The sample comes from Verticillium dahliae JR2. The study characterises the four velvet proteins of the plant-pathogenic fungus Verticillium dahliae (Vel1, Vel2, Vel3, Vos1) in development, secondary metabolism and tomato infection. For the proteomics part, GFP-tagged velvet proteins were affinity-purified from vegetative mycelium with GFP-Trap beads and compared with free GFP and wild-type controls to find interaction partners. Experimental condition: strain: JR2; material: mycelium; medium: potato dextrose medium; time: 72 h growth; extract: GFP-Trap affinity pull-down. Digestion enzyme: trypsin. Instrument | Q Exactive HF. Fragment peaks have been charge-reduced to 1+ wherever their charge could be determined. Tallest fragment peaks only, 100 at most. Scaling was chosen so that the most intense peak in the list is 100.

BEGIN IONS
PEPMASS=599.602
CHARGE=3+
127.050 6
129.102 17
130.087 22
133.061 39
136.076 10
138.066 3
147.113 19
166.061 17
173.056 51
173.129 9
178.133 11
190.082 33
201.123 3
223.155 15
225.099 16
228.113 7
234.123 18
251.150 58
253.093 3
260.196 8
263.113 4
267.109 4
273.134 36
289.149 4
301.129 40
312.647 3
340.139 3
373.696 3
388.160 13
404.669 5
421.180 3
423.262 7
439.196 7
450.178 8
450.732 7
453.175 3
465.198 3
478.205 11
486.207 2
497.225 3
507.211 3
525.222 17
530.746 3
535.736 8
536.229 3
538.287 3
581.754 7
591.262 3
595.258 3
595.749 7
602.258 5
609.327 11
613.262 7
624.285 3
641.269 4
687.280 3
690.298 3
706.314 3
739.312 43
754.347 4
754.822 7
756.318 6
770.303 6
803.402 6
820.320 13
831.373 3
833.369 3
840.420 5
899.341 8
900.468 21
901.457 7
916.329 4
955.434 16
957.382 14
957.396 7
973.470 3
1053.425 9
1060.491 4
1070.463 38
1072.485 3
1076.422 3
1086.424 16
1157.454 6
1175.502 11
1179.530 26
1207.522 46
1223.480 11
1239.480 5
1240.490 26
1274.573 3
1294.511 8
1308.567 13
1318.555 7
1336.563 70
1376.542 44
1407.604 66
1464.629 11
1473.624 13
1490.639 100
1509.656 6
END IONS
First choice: LHGNRFDDDHEATVGN (prob. 99%)
Cleavages seen: 10 of 15; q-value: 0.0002; Residues whose order the peaks leave open: L1-H2, G3-D7
Annotated peaks: 133.06 = y(1), 190.08 = y(2), 289.15 = y(3), 957.40 = y(9), 251.15 = b(2), 840.42 = b(7), 955.43 = b(8), 1070.46 = b(9), 535.74 = b(9)^2+, 1207.52 = b(10), 1336.56 = b(11), 1407.60 = b(12), 754.82 = b(13)^2+, 173.06 = y(2)-17, 1053.43 = b(9)-17, 595.26 = b(10)-18^2+, 595.75 = b(10)-17^2+, 1318.56 = b(11)-18, 1490.64 = b(13)-18, 223.16 = a(2), 1179.53 = a(10), 1308.57 = a(11), 173.13 = TV-28 internal, 201.12 = TV internal, 225.10 = DH-28 internal, 253.09 = DH internal, 267.11 = HE internal, 439.20 = HEAT internal, 453.18 = DHEA internal